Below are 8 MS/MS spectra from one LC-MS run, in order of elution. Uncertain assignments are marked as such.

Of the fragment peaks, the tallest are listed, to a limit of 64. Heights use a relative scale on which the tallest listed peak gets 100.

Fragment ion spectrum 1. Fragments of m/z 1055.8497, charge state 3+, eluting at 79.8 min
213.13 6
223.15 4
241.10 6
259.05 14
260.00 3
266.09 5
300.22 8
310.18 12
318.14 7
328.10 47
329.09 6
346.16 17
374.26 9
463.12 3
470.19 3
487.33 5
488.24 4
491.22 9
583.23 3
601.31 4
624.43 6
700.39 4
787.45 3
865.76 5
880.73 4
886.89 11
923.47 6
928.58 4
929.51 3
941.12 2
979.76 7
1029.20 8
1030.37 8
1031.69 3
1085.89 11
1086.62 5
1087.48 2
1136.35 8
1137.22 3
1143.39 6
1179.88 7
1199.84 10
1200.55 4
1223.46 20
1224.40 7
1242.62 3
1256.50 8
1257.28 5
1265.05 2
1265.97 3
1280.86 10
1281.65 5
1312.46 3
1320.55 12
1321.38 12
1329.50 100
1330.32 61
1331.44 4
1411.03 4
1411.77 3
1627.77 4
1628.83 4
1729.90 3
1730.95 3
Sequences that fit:
1) (fo)-TESYPDSSTLVIDIAERDDSGVYHINLK [90%]
Modified residues: formylation on the N-terminus | Neutral mass: 3164.527 Da | Order not fixed by the main ion series: T1-E2, I14-D19, S20-V22, N26-K28
Ion assignments:
213.13 6 unassigned
223.15 4 unassigned
241.10 6 b2-H2O
259.05 14 b2
260.00 3 unassigned
266.09 5 unassigned
300.22 8 unassigned
310.18 12 unassigned
318.14 7 a3
328.10 47 b3-H2O
329.09 6 unassigned
346.16 17 b3
374.26 9 y3
463.12 3 unassigned
470.19 3 y4-NH3
487.33 5 y4
488.24 4 unassigned
491.22 9 b4-H2O
583.23 3 unassigned
601.31 4 unassigned
624.43 6 y5
700.39 4 unassigned
787.45 3 y6
865.76 5 y15 2+
880.73 4 unassigned
886.89 11 unassigned
923.47 6 unassigned
928.58 4 unassigned
929.51 3 unassigned
941.12 2 unassigned
979.76 7 y17 2+
1029.20 8 y18 2+
1030.37 8 y9
1031.69 3 unassigned
1085.89 11 y19 2+
1086.62 5 unassigned
1087.48 2 unassigned
1136.35 8 y20 2+
1137.22 3 unassigned
1143.39 6 unassigned
1179.88 7 y21 2+
1199.84 10 unassigned
1200.55 4 unassigned
1223.46 20 y22 2+
1224.40 7 unassigned
1242.62 3 y11-H2O
1256.50 8 unassigned
1257.28 5 unassigned
1265.05 2 unassigned
1265.97 3 unassigned
1280.86 10 y23 2+
1281.65 5 unassigned
1312.46 3 unassigned
1320.55 12 y24-H2O 2+ or y24-NH3 2+
1321.38 12 b12
1329.50 100 y24 2+
1330.32 61 unassigned
1331.44 4 unassigned
1411.03 4 y25 2+
1411.77 3 unassigned
1627.77 4 unassigned
1628.83 4 unassigned
1729.90 3 y15
1730.95 3 y15 M+1

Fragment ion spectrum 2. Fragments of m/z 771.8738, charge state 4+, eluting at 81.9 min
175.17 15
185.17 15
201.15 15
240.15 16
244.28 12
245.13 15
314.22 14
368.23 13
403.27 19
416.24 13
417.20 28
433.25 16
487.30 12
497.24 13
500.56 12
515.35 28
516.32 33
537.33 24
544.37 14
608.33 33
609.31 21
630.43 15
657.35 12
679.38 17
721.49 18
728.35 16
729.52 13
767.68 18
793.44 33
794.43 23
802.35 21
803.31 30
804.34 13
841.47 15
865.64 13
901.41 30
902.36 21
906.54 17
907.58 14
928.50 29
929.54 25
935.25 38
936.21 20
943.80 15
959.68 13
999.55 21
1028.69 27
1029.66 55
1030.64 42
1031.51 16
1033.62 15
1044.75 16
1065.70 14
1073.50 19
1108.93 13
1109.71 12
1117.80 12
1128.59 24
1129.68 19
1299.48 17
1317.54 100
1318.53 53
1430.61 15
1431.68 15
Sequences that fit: unassigned
Neutral mass: 3083.466 Da

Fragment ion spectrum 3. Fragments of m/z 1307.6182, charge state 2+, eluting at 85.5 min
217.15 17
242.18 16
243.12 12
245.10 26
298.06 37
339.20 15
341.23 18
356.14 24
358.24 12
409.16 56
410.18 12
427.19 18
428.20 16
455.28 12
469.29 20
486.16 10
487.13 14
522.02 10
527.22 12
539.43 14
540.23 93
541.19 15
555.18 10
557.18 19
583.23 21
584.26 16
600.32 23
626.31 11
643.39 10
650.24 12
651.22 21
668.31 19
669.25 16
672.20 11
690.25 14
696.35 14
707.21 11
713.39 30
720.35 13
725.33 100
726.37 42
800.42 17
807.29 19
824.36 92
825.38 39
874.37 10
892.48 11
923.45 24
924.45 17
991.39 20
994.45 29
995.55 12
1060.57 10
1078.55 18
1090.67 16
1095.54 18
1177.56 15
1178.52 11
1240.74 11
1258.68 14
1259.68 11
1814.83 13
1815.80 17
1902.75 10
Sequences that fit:
1) LMLQNISPSDAGEYTAVVGQLEC(triox)K [90%]
Modified residues: trioxidation on C23 | Neutral mass: 2613.222 Da | Order not fixed by the main ion series: L1-M2, P8-E13, C23-K24
Ion assignments:
217.15 17 a2
242.18 16 unassigned
243.12 12 unassigned
245.10 26 b2
298.06 37 y2
339.20 15 unassigned
341.23 18 b3-NH3
356.14 24 unassigned
358.24 12 b3
409.16 56 y3-H2O
410.18 12 y3-H2O M+1
427.19 18 y3
428.20 16 unassigned
455.28 12 unassigned
469.29 20 b4-NH3
486.16 10 b4
487.13 14 unassigned
522.02 10 unassigned
527.22 12 unassigned
539.43 14 unassigned
540.23 93 y4
541.19 15 y4 M+1
555.18 10 unassigned
557.18 19 unassigned
583.23 21 b5-NH3
584.26 16 unassigned
600.32 23 b5
626.31 11 unassigned
643.39 10 unassigned
650.24 12 y5-H2O
651.22 21 y5-NH3
668.31 19 y5
669.25 16 unassigned
672.20 11 unassigned
690.25 14 unassigned
696.35 14 b6-NH3
707.21 11 y6-H2O
713.39 30 b6
720.35 13 unassigned
725.33 100 y6
726.37 42 y6 M+1
800.42 17 b7
807.29 19 unassigned
824.36 92 y7
825.38 39 y7 M+1
874.37 10 unassigned
892.48 11 unassigned
923.45 24 y8
924.45 17 y8 M+1
991.39 20 unassigned
994.45 29 y9
995.55 12 y9 M+1
1060.57 10 unassigned
1078.55 18 y10-NH3
1090.67 16 unassigned
1095.54 18 y10
1177.56 15 unassigned
1178.52 11 unassigned
1240.74 11 unassigned
1258.68 14 y11
1259.68 11 y11 M+1
1814.83 13 y17
1815.80 17 y17 M+1
1902.75 10 unassigned

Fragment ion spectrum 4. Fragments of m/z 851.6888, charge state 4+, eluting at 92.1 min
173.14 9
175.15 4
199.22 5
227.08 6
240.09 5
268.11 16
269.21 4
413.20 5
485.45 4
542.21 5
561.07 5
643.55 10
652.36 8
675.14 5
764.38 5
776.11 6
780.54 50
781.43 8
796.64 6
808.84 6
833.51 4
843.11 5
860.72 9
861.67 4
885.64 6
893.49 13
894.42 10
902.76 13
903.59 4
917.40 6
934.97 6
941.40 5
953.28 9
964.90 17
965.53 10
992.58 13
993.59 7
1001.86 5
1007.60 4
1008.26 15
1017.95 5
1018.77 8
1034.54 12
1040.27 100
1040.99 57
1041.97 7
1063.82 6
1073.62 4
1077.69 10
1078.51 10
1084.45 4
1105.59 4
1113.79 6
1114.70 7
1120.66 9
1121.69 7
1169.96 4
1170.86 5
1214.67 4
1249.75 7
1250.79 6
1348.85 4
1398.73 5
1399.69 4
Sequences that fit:
1) ATLPEADGERQSIMAIQNEVEKVIQSYNIR picked at isotope +1 [55%]
2) ATLPEADGERQSIMAIQ(deam)NEVEKVIQSYNIR [10%]
3) ATLPEADGERQSIMAIQN(deam)EVEKVIQSYNIR [10%]
4) ATLPEADGERQ(deam)SIMAIQNEVEKVIQSYNIR [5%]
5) something else [20%]
Neutral mass: 3402.726 Da (M+1 peak)
Ion assignments (first sequence):
173.14 9 b2
175.15 4 y1
199.22 5 unassigned
227.08 6 unassigned
240.09 5 unassigned
268.11 16 b3-H2O
269.21 4 unassigned
413.20 5 unassigned
485.45 4 unassigned
542.21 5 unassigned
561.07 5 unassigned
643.55 10 unassigned
652.36 8 y5
675.14 5 unassigned
764.38 5 unassigned
776.11 6 unassigned
780.54 50 y6
781.43 8 y6 M+1
796.64 6 y13 2+
808.84 6 unassigned
833.51 4 b16-H2O 2+
843.11 5 unassigned
860.72 9 y14 2+
861.67 4 unassigned
885.64 6 unassigned
893.49 13 y7
894.42 10 unassigned
902.76 13 y23 3+
903.59 4 unassigned
917.40 6 unassigned
934.97 6 unassigned
941.40 5 unassigned
953.28 9 unassigned
964.90 17 y25 3+
965.53 10 unassigned
992.58 13 y8
993.59 7 y8 M+1
1001.86 5 unassigned
1007.60 4 unassigned
1008.26 15 unassigned
1017.95 5 unassigned
1018.77 8 unassigned
1034.54 12 unassigned
1040.27 100 y27 3+
1040.99 57 unassigned
1041.97 7 unassigned
1063.82 6 unassigned
1073.62 4 unassigned
1077.69 10 b20 2+
1078.51 10 unassigned
1084.45 4 unassigned
1105.59 4 unassigned
1113.79 6 unassigned
1114.70 7 unassigned
1120.66 9 y9
1121.69 7 y9 M+1
1169.96 4 unassigned
1170.86 5 unassigned
1214.67 4 unassigned
1249.75 7 y10
1250.79 6 y10 M+1
1348.85 4 y11
1398.73 5 unassigned
1399.69 4 unassigned

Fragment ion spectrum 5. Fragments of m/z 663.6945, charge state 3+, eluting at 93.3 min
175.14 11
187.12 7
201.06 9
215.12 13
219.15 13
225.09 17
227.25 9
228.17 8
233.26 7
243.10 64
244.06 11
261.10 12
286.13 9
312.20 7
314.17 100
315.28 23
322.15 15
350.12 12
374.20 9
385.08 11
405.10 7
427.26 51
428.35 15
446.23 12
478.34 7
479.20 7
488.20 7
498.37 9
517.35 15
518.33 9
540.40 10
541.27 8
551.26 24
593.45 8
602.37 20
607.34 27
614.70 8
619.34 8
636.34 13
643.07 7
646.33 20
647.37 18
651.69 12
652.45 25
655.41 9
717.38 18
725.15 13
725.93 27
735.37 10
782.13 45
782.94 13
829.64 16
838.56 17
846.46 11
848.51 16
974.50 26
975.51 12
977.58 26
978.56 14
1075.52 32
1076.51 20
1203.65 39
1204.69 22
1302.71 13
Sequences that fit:
1) (fo)-TLALLFVGATGAEAEAGGGKK [85%]
2) something else [15%]
Modified residues: formylation on the N-terminus | Neutral mass: 1988.062 Da | Order not fixed by the main ion series: T1-L2, G8-A9, G11-A12, G17-K21
Ion assignments:
175.14 11 unassigned
187.12 7 unassigned
201.06 9 unassigned
215.12 13 a2
219.15 13 unassigned
225.09 17 b2-H2O
227.25 9 unassigned
228.17 8 unassigned
233.26 7 unassigned
243.10 64 b2
244.06 11 unassigned
261.10 12 unassigned
286.13 9 a3
312.20 7 unassigned
314.17 100 b3
315.28 23 unassigned
322.15 15 unassigned
350.12 12 unassigned
374.20 9 unassigned
385.08 11 unassigned
405.10 7 unassigned
427.26 51 b4
428.35 15 b4 M+1
446.23 12 y5
478.34 7 unassigned
479.20 7 unassigned
488.20 7 y11 2+
498.37 9 unassigned
517.35 15 y6
518.33 9 unassigned
540.40 10 b5
541.27 8 unassigned
551.26 24 unassigned
593.45 8 y14-H2O 2+
602.37 20 y14 2+
607.34 27 unassigned
614.70 8 unassigned
619.34 8 unassigned
636.34 13 unassigned
643.07 7 y15-H2O 2+
646.33 20 y7
647.37 18 unassigned
651.69 12 y15 2+
652.45 25 unassigned
655.41 9 unassigned
717.38 18 y8
725.15 13 unassigned
725.93 27 unassigned
735.37 10 unassigned
782.13 45 y17 2+
782.94 13 unassigned
829.64 16 b18 2+ or y18-H2O 2+
838.56 17 y18 2+
846.46 11 y9
848.51 16 unassigned
974.50 26 y11
975.51 12 y11 M+1
977.58 26 unassigned
978.56 14 unassigned
1075.52 32 y12
1076.51 20 y12 M+1
1203.65 39 y14
1204.69 22 y14 M+1
1302.71 13 y15

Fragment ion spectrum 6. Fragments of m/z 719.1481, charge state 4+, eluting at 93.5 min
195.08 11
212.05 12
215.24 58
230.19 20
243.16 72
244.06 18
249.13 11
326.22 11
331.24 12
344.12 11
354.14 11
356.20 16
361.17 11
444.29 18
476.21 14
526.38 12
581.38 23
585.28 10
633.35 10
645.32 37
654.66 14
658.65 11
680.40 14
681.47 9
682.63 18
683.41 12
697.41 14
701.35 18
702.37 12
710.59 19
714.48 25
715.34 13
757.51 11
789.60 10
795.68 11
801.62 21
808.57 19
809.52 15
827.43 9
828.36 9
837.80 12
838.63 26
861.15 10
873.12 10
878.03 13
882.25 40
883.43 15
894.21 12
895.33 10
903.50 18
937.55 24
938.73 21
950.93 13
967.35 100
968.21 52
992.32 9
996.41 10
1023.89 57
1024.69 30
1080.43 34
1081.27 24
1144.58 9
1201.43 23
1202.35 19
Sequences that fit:
1) IETQNQLLGIADRLEAGLEQ(deam)VHLALK [55%]
2) IETQNQLLGIADR(cit)LEAGLEQVHLALK [15%]
3) something else [30%]
The fragments leave the site open.
Neutral mass: 2872.563 Da
Ion assignments (first sequence):
195.08 11 unassigned
212.05 12 unassigned
215.24 58 a2
230.19 20 unassigned
243.16 72 b2
244.06 18 unassigned
249.13 11 unassigned
326.22 11 b3-H2O
331.24 12 y3
344.12 11 b3
354.14 11 unassigned
356.20 16 unassigned
361.17 11 unassigned
444.29 18 y4
476.21 14 unassigned
526.38 12 y9 2+
581.38 23 y5
585.28 10 unassigned
633.35 10 unassigned
645.32 37 y18 3+
654.66 14 unassigned
658.65 11 unassigned
680.40 14 y6
681.47 9 unassigned
682.63 18 unassigned
683.41 12 unassigned
697.41 14 unassigned
701.35 18 unassigned
702.37 12 unassigned
710.59 19 unassigned
714.48 25 unassigned
715.34 13 unassigned
757.51 11 unassigned
789.60 10 y14 2+
795.68 11 unassigned
801.62 21 unassigned
808.57 19 unassigned
809.52 15 y7
827.43 9 b7
828.36 9 unassigned
837.80 12 unassigned
838.63 26 unassigned
861.15 10 unassigned
873.12 10 unassigned
878.03 13 unassigned
882.25 40 y16 2+
883.43 15 unassigned
894.21 12 unassigned
895.33 10 unassigned
903.50 18 unassigned
937.55 24 unassigned
938.73 21 unassigned
950.93 13 unassigned
967.35 100 y18 2+
968.21 52 unassigned
992.32 9 unassigned
996.41 10 unassigned
1023.89 57 unassigned
1024.69 30 unassigned
1080.43 34 y20 2+
1081.27 24 unassigned
1144.58 9 y21 2+
1201.43 23 unassigned
1202.35 19 unassigned

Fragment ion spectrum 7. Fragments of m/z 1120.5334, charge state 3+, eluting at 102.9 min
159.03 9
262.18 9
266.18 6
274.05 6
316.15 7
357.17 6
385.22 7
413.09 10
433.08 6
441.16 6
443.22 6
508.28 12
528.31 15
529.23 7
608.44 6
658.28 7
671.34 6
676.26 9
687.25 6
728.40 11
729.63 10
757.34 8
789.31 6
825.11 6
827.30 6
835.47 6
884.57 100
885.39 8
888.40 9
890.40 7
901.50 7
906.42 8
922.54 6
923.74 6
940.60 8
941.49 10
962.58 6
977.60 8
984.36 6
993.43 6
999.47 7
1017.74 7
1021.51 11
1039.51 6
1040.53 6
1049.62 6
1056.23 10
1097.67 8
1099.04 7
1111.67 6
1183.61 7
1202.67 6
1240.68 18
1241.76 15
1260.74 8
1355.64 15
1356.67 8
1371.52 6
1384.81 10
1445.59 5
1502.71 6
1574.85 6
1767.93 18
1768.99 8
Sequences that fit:
1) VTDTSSTTIELEWEPPAFN(deam)GGGEIVGYFVDK [98%]
Modified residues: deamidation on N19 | Neutral mass: 3358.578 Da | Order not fixed by the main ion series: V1-D3, T4-I9, E10-E14, P15-A17, G21-E23, I24-V25, F28-V29, D30-K31
Ion assignments:
159.03 9 imm(W)
262.18 9 y2
266.18 6 unassigned
274.05 6 unassigned
316.15 7 b3
357.17 6 unassigned
385.22 7 unassigned
413.09 10 unassigned
433.08 6 unassigned
441.16 6 unassigned
443.22 6 unassigned
508.28 12 y4
528.31 15 unassigned
529.23 7 unassigned
608.44 6 unassigned
658.28 7 unassigned
671.34 6 y5
676.26 9 unassigned
687.25 6 unassigned
728.40 11 y6
729.63 10 unassigned
757.34 8 unassigned
789.31 6 unassigned
825.11 6 unassigned
827.30 6 unassigned
835.47 6 unassigned
884.57 100 y17 2+
885.39 8 unassigned
888.40 9 b9-H2O
890.40 7 unassigned
901.50 7 unassigned
906.42 8 b9
922.54 6 y8-H2O
923.74 6 unassigned
940.60 8 y8
941.49 10 unassigned
962.58 6 unassigned
977.60 8 unassigned
984.36 6 unassigned
993.43 6 unassigned
999.47 7 unassigned
1017.74 7 unassigned
1021.51 11 unassigned
1039.51 6 unassigned
1040.53 6 unassigned
1049.62 6 unassigned
1056.23 10 unassigned
1097.67 8 y20-H2O 2+
1099.04 7 unassigned
1111.67 6 unassigned
1183.61 7 y11
1202.67 6 unassigned
1240.68 18 y12
1241.76 15 y12 M+1
1260.74 8 unassigned
1355.64 15 y13
1356.67 8 y13 M+1
1371.52 6 unassigned
1384.81 10 unassigned
1445.59 5 unassigned
1502.71 6 y14
1574.85 6 b14-H2O
1767.93 18 y17
1768.99 8 y17 M+1

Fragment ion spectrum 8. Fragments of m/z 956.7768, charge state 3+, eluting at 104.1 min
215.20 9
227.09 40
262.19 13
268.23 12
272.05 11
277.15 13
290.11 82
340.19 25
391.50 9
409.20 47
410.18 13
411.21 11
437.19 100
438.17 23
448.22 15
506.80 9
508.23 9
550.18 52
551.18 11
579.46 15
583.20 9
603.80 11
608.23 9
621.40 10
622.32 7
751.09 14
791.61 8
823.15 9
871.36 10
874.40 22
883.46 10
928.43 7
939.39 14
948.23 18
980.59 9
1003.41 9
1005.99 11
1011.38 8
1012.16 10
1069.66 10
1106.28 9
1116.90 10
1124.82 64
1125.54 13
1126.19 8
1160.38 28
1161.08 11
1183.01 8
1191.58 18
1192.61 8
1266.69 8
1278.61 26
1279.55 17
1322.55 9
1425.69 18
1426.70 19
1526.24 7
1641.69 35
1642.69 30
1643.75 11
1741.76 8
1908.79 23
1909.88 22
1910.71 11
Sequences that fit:
1) (fo)-FNFLAPELPAVSEFSTSETMGHSADR [50%]
2) something else [50%]
Neutral mass: 2867.309 Da
Ion assignments:
215.20 9 unassigned
227.09 40 unassigned
262.19 13 a2
268.23 12 unassigned
272.05 11 b2-H2O or y2-H2O
277.15 13 unassigned
290.11 82 y2 or b2
340.19 25 unassigned
391.50 9 unassigned
409.20 47 a3
410.18 13 unassigned
411.21 11 unassigned
437.19 100 b3
438.17 23 b3 M+1
448.22 15 y4
506.80 9 unassigned
508.23 9 unassigned
550.18 52 b4
551.18 11 b4 M+1
579.46 15 unassigned
583.20 9 unassigned
603.80 11 unassigned
608.23 9 unassigned
621.40 10 b5
622.32 7 unassigned
751.09 14 unassigned
791.61 8 unassigned
823.15 9 unassigned
871.36 10 y16 2+
874.40 22 y8
883.46 10 unassigned
928.43 7 unassigned
939.39 14 unassigned
948.23 18 unassigned
980.59 9 unassigned
1003.41 9 y9
1005.99 11 unassigned
1011.38 8 y19 2+
1012.16 10 unassigned
1069.66 10 unassigned
1106.28 9 unassigned
1116.90 10 unassigned
1124.82 64 y21 2+
1125.54 13 unassigned
1126.19 8 unassigned
1160.38 28 y22 2+
1161.08 11 unassigned
1183.01 8 unassigned
1191.58 18 y11
1192.61 8 y11 M+1
1266.69 8 unassigned
1278.61 26 y12
1279.55 17 y12 M+1
1322.55 9 unassigned
1425.69 18 y13 or b13-H2O
1426.70 19 b13-NH3
1526.24 7 unassigned
1641.69 35 y15
1642.69 30 y15 M+1
1643.75 11 unassigned
1741.76 8 unassigned
1908.79 23 y18
1909.88 22 y18 M+1
1910.71 11 unassigned

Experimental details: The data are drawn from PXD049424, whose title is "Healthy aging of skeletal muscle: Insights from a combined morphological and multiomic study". organism=Homo sapiens. Label-free proteomic profiling of healthy human skeletal muscle biopsies from two groups, to describe molecular differences in muscle under physiological conditions. The proteomes of the two groups were compared as part of a combined morphological, transcriptomic and proteomic study. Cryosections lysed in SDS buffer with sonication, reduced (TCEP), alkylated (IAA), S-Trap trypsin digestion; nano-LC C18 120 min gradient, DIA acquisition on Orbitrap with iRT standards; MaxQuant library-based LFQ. Experimental condition: material: skeletal muscle biopsy; clinical group: healthy (no neuromuscular disorder); extract: whole tissue protein lysate, tryptic digest. The sample was digested using trypsin. Peptides were fragmented with HCD and the spectra were recorded on Orbitrap Fusion Lumos. Fragment tolerance: 0.5 m/z.